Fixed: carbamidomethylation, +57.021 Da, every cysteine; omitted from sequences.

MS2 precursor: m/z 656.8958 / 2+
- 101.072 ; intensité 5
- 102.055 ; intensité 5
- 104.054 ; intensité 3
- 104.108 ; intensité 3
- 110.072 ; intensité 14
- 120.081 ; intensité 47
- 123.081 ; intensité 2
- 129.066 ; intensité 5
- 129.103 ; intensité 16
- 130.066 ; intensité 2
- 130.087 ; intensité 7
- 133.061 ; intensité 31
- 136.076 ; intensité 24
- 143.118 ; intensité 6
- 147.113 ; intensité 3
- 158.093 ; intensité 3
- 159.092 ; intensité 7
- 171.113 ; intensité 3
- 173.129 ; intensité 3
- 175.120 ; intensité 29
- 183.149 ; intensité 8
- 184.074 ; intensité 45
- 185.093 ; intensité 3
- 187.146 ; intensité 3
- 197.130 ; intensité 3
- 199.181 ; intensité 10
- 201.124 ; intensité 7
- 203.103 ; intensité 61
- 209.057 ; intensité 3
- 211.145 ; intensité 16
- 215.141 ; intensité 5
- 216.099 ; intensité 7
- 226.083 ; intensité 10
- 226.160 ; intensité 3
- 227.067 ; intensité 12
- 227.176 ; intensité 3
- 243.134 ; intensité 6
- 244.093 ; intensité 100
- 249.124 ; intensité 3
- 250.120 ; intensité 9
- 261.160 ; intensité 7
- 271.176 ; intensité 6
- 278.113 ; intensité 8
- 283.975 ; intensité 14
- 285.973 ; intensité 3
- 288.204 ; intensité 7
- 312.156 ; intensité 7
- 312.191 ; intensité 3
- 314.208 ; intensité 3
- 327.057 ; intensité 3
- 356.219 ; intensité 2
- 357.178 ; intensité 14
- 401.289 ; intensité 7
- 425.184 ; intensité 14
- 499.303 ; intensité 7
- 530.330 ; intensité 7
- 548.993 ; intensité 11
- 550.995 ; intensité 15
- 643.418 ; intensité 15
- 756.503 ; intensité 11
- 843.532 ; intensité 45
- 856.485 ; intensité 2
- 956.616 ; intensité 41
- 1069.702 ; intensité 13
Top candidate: DQILSLLEILR
Estimated confidence: 0.99
Elemental formula: C59H105N15O18
Calculated mass: 1311.7762 Da
Precursor mass error: +0.6 ppm
Explained intensity: 47%
Protein: SPIN90/Ldb17 leucine-rich domain-containing protein (NCU02418, Q7S4E1)
Measured neutral mass: 1311.777 Da
Order not shown by the fragments: D1-Q2
Peak labels:
101.072 immonium Q
102.055 immonium E
158.093 y(1)-NH3
173.129 internal LS-CO
175.120 y(1)
199.181 internal IL-CO
201.124 internal LS
215.141 internal LE-CO
216.099 a(2)
226.083 b(2)-H2O
227.067 b(2)-NH3
227.176 internal IL
243.134 internal LE
244.093 b(2)
271.176 y(2)-NH3
288.204 y(2)
314.208 internal ILS
356.219 internal LLE
357.178 b(3)
401.289 y(3)
530.330 y(4)
643.418 y(5)
756.503 y(6)
843.532 y(7)
956.616 y(8)
1069.702 y(9)

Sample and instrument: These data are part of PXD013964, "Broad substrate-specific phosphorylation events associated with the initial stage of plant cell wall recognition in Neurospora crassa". Origin (species): Neurospora crassa. Recorded for this sample: strain: FGSC 2489; genotype: wild type; medium: Vogel's salts, pre-grown on 2% sucrose; treatment: D-xylose; dose: 2 mM; time: 2 minute. The protease here was trypsin. Instrument for these spectra: Q Exactive.